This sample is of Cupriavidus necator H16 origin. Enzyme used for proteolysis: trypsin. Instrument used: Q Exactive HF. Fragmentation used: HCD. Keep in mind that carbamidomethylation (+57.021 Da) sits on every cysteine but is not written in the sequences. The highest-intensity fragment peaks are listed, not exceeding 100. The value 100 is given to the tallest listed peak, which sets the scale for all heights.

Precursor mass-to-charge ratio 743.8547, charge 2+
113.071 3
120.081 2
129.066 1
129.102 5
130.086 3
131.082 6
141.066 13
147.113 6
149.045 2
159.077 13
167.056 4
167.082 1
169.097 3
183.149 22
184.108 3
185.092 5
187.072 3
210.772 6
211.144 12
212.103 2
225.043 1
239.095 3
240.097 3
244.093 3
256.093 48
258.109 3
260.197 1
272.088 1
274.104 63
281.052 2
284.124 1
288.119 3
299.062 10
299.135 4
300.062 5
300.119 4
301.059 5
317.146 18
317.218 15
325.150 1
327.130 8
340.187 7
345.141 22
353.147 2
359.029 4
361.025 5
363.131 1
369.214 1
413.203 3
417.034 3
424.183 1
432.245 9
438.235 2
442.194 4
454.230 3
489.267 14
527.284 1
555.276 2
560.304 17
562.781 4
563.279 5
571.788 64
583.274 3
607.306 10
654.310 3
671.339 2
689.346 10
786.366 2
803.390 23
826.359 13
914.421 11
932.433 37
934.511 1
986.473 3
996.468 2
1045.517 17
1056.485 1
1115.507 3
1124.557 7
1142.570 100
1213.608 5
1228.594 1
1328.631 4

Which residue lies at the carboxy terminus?
It is lysine (K).

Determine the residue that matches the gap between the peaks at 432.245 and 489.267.
The residue mass of glycine (G) is 57.021, which matches the gap of 57.022.

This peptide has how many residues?
15 residues.

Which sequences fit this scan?
GTDAPIENEAGN(+0.98)GLK (0.99)

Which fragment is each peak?
1142.570 is y11; 571.788 is y11^2; 274.104 is b3; 256.093 is b3-H2O; 932.433 is y9; 803.390 is y8; 345.141 is b4; 183.149 is internal PI-CO; 317.146 is a4; 560.304 is y6; 1045.517 is y10; 317.218 is y3; 489.267 is y5; 141.066 is b2-H2O; 159.077 is b2; 211.144 is internal PI; 914.421 is y9-H2O; 607.306 is y12^2; 689.346 is y7; 432.245 is y4; 327.130 is b4-H2O; 1124.557 is y11-H2O; 340.187 is internal PIE; 131.082 is a2; 147.113 is y1; 1213.608 is y12; 129.102 is y1-H2O; 563.279 is y11-NH3^2; 1328.631 is y13; 562.781 is y11-H2O^2; 442.194 is b5; 583.274 is internal PIENE; 454.230 is internal PIEN; 654.310 is internal PIENEA; 288.119 is internal TDA; 240.097 is internal EAG-H2O; 169.097 is internal AP; 244.093 is internal EN; 187.072 is internal DA; 258.109 is internal EAG; 130.086 is y1-NH3; 671.339 is y7-H2O; 786.366 is y8-NH3; 555.276 is b6; 527.284 is a6; 260.197 is y2; 424.183 is b5-H2O; 284.124 is internal DAP; 129.066 is internal AG

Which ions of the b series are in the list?
b2, b3, b4, b5 and b6.

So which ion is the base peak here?
At m/z 1142.570: y11, corresponding to the last 11 residues (PIENEAGNGLK), charge 1+.

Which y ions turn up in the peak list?
y1, y2, y3, y4, y5, y6, y7, y8, y9, y10, y11, y12 and y13.

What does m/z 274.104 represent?
m/z 274.104: b3, the first 3 residues (GTD), charge 1+.